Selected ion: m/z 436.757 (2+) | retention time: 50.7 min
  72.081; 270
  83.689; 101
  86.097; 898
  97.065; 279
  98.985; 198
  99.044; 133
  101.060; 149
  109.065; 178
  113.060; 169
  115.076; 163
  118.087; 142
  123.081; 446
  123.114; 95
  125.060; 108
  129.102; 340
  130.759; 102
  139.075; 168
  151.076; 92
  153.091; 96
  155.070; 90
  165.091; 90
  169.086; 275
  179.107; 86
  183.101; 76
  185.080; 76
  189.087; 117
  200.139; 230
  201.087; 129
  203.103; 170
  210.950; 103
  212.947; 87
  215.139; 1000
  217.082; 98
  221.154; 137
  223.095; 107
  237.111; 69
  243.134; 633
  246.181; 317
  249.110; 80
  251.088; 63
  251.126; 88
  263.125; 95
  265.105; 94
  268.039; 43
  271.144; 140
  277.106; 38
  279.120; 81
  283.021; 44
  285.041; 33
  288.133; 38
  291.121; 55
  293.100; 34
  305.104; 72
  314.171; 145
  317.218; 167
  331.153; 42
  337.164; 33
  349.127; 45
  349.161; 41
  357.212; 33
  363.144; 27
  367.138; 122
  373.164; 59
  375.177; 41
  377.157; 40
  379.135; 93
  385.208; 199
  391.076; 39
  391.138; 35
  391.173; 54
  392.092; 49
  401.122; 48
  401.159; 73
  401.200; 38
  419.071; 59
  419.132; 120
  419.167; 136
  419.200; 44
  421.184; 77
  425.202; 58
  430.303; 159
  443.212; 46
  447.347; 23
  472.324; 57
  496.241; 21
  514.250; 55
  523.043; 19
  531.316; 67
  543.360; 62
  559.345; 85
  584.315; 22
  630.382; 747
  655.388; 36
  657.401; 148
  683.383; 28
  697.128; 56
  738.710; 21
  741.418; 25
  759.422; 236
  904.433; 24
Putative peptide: LEAELAKV - 0.99
PTMs: none
Formula: C39H69N9O13
Bond coverage: 7 of 7
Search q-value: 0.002
Order not fixed by the main ion series: none
Fragment ions: 72.081: imm. V | 86.097: imm. L/I | 118.087: y1 | 215.139: a2 | 243.134: b2 | 246.181: y2 | 314.171: b3 | 317.218: y3 | 385.208: AELA internal | 425.202: b4-H2O | 430.303: y4 | 443.212: b4 | 559.345: y5 | 630.382: y6 | 741.418: y7-H2O | 759.422: y7

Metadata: Sample species: Homo sapiens. The sample: material: lung tumor tissue; clinical group: non-small cell lung carcinoma; extract: MHC class I immunoprecipitation (W6/32), eluted peptides. Was there a digestion step? No, the peptides were measured without protease treatment. The mass spectrometer was orbitrap.